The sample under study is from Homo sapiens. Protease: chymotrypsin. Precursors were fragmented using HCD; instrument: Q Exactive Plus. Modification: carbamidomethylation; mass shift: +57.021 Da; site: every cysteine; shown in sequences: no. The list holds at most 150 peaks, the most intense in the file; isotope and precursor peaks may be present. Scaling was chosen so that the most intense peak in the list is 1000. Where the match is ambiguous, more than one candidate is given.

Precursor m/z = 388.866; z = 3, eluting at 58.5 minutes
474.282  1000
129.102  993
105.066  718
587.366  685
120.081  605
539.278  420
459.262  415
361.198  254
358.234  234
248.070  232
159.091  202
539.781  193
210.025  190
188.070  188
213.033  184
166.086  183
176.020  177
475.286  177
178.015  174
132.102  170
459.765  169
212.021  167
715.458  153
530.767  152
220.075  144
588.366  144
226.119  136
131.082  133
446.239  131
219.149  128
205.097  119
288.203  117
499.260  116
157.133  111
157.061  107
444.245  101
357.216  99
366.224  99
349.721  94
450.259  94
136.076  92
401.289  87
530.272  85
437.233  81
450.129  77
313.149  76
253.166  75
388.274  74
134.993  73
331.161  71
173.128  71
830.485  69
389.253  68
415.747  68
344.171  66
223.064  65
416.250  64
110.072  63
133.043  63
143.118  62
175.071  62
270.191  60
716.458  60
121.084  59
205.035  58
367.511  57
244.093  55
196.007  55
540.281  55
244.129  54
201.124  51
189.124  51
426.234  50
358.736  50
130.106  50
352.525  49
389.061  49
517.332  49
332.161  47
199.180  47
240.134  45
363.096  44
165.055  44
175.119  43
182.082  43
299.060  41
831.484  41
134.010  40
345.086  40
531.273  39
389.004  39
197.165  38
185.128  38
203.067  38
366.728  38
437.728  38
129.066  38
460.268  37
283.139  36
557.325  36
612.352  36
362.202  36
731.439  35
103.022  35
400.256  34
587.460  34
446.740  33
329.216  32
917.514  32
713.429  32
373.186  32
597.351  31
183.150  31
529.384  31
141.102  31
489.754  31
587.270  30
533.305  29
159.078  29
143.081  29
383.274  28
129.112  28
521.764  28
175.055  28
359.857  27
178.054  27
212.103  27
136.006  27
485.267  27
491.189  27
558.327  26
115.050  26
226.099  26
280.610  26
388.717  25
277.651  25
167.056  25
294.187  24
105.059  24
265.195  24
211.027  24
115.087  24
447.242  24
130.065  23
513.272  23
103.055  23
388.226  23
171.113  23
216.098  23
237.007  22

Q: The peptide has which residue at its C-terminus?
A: It is tryptophan (W).

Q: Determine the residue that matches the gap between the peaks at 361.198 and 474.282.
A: The two peaks differ by 113.084; this matches leucine or isoleucine (L/I), residue mass 113.084.

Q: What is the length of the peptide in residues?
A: 9 residues.

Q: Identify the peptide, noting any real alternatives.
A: {"SCSDKILRW": "99%"}

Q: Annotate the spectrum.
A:
129.11  imm. R
133.04  imm. C(cam)
159.09  imm. W
205.10  y(1)
220.08  a(2)
248.07  b(2)
280.61  b(5)-H2O 2+
294.19  y(4) 2+
313.15  SDK-H2O internal
331.16  SDK internal
344.17  y(2)-NH3
345.09  CSD-H2O internal
349.72  y(5)-NH3 2+
357.22  DKI internal
358.23  y(5) 2+
358.74  y(5) 2+ 13C
359.86  y(8) 3+
361.20  y(2)
362.20  y(2) 13C
363.10  CSD internal
383.27  ILR internal
415.75  y(6) 2+
416.25  y(6) 2+ 13C
444.25  SDKI internal
450.13  b(4)
450.26  y(7)-H2O 2+
459.26  y(7) 2+
459.77  y(7) 2+ 13C
460.27  y(7) 2+ 13C2
474.28  y(3)
475.29  y(3) 13C
491.19  CSDK internal
530.27  y(8)-H2O 2+
530.77  y(8)-NH3 2+
531.27  y(8)-NH3 2+ 13C
539.28  y(8) 2+
539.78  y(8) 2+ 13C
540.28  y(8) 2+ 13C2
587.37  y(4)
588.37  y(4) 13C
715.46  y(5)
716.46  y(5) 13C
830.49  y(6)
831.48  y(6) 13C
917.51  y(7)